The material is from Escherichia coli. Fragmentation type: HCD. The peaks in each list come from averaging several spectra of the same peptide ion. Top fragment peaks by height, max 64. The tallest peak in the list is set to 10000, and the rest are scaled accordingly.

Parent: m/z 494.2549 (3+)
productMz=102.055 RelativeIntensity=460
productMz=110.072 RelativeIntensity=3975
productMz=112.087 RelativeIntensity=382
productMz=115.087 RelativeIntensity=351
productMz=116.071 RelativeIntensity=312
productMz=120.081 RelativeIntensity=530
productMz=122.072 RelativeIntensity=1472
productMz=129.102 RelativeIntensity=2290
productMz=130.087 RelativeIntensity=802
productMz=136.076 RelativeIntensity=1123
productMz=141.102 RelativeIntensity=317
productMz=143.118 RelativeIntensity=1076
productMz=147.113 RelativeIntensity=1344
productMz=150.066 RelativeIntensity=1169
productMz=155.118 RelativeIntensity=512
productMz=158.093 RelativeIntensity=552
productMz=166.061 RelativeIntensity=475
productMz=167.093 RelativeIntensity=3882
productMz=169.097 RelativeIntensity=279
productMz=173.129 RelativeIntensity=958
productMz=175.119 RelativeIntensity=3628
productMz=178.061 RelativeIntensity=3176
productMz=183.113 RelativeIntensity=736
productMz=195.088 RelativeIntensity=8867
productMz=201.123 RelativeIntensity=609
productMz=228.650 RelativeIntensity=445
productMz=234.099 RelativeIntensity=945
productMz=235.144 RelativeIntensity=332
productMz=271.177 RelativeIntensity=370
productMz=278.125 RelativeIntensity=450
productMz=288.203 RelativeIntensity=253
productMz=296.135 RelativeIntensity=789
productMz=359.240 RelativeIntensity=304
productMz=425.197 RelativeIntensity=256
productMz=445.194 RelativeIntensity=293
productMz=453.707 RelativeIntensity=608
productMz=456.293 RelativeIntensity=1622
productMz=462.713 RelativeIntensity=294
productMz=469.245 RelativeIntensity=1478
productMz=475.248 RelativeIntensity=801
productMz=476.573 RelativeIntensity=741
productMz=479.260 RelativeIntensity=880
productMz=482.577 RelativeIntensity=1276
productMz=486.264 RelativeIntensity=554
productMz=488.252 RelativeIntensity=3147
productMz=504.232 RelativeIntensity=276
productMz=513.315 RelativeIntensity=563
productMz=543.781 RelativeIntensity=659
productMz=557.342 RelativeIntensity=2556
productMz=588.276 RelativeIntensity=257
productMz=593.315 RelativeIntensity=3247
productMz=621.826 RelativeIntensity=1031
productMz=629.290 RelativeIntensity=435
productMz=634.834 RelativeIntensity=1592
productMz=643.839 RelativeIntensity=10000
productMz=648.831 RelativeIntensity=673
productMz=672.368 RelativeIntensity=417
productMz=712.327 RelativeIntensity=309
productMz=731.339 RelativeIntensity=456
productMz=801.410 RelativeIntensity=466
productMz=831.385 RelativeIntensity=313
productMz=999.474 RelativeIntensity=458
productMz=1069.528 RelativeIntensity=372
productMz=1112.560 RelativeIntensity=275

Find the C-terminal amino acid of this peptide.
R, that is, arginine.

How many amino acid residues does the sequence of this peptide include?
The peptide is 13 residues long.

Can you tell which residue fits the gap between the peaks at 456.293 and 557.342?
The separation is 101.049, consistent with threonine (T) at residue mass 101.048.

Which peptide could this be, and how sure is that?
GHTVEREDTPAIR
P(correct): 0.99
Other contenders: -

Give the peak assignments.
102.055 imm. E; 110.072 imm. H; 112.087 imm. R-NH3; 141.102 int. PA-CO; 158.093 y(1)-NH3+; 167.093 a(2)+; 169.097 int. PA; 173.129 int. TV-CO; 175.119 y(1)+; 183.113 int. TV-H2O; 195.088 b(2)+; 201.123 int. TV; 228.650 y(4)++; 271.177 y(2)-NH3+; 278.125 b(3)-H2O+; 288.203 y(2)+; 296.135 b(3)+; 359.240 y(3)+; 453.707 b(8)-H2O++; 456.293 y(4)+; 462.713 b(8)++; 475.248 y(12)+++; 479.260 y(8)++; 486.264 int. TVER; 488.252 prec-H2O+++; 504.232 b(9)-H2O++; 543.781 y(9)++; 557.342 y(5)+; 588.276 b(11)-H2O++; 593.315 y(10)++; 634.834 y(11)-H2O++; 643.839 y(11)++; 672.368 y(6)+; 801.410 y(7)+; 1069.528 y(9)-NH3+